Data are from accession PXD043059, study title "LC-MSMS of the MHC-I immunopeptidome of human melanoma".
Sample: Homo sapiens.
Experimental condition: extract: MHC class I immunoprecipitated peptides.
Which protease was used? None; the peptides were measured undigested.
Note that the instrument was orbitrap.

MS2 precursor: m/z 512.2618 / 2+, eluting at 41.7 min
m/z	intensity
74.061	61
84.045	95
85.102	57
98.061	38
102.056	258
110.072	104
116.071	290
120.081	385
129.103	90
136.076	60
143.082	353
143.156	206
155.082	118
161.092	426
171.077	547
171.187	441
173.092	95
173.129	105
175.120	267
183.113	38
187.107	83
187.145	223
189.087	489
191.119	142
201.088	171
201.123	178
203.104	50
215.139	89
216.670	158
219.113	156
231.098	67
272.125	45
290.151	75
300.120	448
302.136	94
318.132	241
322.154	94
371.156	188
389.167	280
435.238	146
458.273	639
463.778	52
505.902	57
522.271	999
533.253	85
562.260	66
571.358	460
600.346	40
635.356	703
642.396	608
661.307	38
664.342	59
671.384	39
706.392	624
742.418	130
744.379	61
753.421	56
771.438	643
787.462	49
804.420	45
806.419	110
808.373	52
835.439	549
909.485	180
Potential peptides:
  STEAISIM[+15.9949]R: almost certain, 99%
Explained intensity: 69%
Species: Homo sapiens
Neutral mass: 1022.509 Da
Matched peaks: 522.271 -> y4, 635.356 -> y5, 771.438 -> y7-CH4SO, 458.273 -> y4-CH4SO, 706.392 -> y6, 642.396 -> y6-CH4SO, 835.439 -> y7, 171.077 -> b2-H2O, 189.087 -> b2, 571.358 -> y5-CH4SO, 300.120 -> b3-H2O, 161.092 -> a2, 389.167 -> b4, 175.120 -> y1, 102.056 -> Imm-E, 318.132 -> b3, 371.156 -> b4-H2O, 201.123 -> IS internal, 201.088 -> EA internal, 435.238 -> y3, 173.129 -> IS-CO internal, 173.092 -> EA-CO internal, 84.045 -> Imm-E-H2O, 322.154 -> y2, 302.136 -> TEA internal, 231.098 -> TE internal, 74.061 -> Imm-T, 203.104 -> TE-CO internal, 183.113 -> IS-H2O internal